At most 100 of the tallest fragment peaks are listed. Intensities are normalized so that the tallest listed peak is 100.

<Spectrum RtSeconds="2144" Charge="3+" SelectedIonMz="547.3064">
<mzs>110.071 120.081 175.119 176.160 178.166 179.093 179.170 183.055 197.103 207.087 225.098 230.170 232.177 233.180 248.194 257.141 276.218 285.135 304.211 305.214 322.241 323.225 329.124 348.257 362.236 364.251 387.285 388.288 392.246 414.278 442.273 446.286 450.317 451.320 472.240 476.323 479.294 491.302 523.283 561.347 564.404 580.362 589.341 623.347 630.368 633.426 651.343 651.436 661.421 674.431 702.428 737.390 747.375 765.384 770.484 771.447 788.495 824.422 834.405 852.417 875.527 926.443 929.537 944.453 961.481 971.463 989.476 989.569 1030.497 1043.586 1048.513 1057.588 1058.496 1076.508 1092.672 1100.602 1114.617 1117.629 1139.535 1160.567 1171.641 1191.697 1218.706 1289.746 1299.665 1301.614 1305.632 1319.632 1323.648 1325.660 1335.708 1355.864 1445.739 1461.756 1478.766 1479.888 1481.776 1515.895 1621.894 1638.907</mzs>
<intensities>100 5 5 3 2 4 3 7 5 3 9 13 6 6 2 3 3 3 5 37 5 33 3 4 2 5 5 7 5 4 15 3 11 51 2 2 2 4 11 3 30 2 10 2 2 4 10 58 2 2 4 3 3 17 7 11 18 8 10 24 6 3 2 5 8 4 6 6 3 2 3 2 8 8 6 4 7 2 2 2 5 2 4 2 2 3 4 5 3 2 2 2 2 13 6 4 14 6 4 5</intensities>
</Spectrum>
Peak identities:
451.320: y1
564.404: y2
651.436: y3
788.495: y4
875.527: y5
989.569: y6
1117.629: y7
523.283: b1
651.343: b2
765.384: b3
852.417: b4
989.476: b5
1076.508: b6
633.426: y3-H2O
770.484: y4-H2O
1100.602: y7-NH3
747.375: b3-H2O
834.405: b4-H2O
971.463: b5-H2O
1058.496: b6-H2O
623.347: a2
737.390: a3
824.422: a4
961.481: a5
1048.513: a6
197.103: internal-SH-CO
207.087: internal-SH-H2O
225.098: internal-SH
110.071: H immonium
305.214: intact tag
Proposed peptide: [TMTpro]-W[Dioxidation]QNSHSIK[TMTpro] - probable, 90%
Mods: a TMTpro tag on the N-terminus, dioxidation on W1 and a TMTpro tag on K8
Chemical formula: C60[13C]14H116N16[15N]4O21
Monoisotopic mass: 1638.8975 Da
Precursor mass error: -0.1 ppm
Bonds covered: 7 of 7
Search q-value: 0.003
Precursor neutral mass: 1638.897 Da
Stretches of unproven order: none

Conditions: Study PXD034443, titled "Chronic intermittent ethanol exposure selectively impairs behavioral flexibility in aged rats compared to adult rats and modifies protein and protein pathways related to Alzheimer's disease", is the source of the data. This sample is of Rattus norvegicus origin. The sample: material: hippocampus; time: aged (70 weeks old at start); tmt mix: ethanol gavage and water gavage rats; fraction: 13. The digest was prepared with trypsin. Instrument used: Q Exactive HF.